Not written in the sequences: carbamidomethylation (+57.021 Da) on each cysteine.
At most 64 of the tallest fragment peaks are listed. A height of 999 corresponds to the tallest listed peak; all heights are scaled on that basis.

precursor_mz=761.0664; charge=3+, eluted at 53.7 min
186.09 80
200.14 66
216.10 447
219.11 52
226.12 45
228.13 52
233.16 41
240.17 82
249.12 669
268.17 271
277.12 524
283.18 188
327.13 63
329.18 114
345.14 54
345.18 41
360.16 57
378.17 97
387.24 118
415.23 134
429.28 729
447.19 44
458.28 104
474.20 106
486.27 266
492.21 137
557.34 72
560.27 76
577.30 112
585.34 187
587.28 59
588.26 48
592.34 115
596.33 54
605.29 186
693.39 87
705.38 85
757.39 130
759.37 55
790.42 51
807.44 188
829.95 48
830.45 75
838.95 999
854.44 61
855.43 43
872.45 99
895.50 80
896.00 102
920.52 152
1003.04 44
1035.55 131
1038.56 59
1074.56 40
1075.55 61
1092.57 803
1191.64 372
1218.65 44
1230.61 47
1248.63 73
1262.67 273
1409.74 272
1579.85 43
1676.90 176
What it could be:
#1 FETNIPGIFAVGDINTYPGKK 99%
PTMs: none
Molecular formula: C106H161N25O31
Theoretical neutral mass: 2280.1790 Da
Intensity explained: 89%
Bond coverage: 16 of 20
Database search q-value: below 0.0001
Protein match: Ferredoxin--NADP reductase 2 (H16_A2592, Q0K8J6)
Location: 299-319
Protein's organism: Cupriavidus necator
Precursor neutral mass: 2280.177 Da
Order not shown by the fragments: F1-E2, P18-K21
Peak assignments: y4 at 429.28 | y5 at 592.34 | y6 at 693.39 | y7 at 807.44 | y8 at 920.52 | y9 at 1035.55 | y10 at 1092.57 | y11 at 1191.64 | y12 at 1262.67 | y13 at 1409.74 | y13^2 at 705.38 | y15 at 1579.85 | y15^2 at 790.42 | y16 at 1676.90 | y16^2 at 838.95 | y17^2 at 895.50 | y19^2 at 1003.04 | b2 at 277.12 | b3 at 378.17 | b4 at 492.21 | b5 at 605.29 | b7 at 759.37 | b8 at 872.45 | y10-H2O at 1074.56 | y10-NH3 at 1075.55 | y16-H2O^2 at 829.95 | y16-NH3^2 at 830.45 | b3-H2O at 360.16 | b4-H2O at 474.20 | b5-H2O at 587.28 | b5-NH3 at 588.26 | b8-H2O at 854.44 | b8-NH3 at 855.43 | a2 at 249.12 | a5 at 577.30 | int(NI-CO) at 200.14 | int(TN) at 216.10 | int(FA) at 219.11 | int(NI) at 228.13 | int(IPG) at 268.17 | int(PGK) at 283.18 | int(ETN-H2O) at 327.13 | int(TNI) at 329.18 | int(ETN) at 345.14 | int(PGIF) at 415.23 | int(PGIFA) at 486.27 | int(PGIFAV) at 585.34 | y17^2+i at 896.00

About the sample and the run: The biological source of the sample is Cupriavidus necator H16. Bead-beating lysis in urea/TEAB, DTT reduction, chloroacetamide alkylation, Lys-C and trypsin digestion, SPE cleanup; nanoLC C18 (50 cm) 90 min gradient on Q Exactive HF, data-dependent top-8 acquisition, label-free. Sample conditions: strain: H16 (DSM 428); genome: GCA_000009285.2; material: whole cells; setting: chemostat steady state; medium: minimal medium, ammonium limitation (fructose carbon source); dilution rate: 0.20 per hour. Cleaved with trypsin. These are HCD spectra acquired on Q Exactive HF.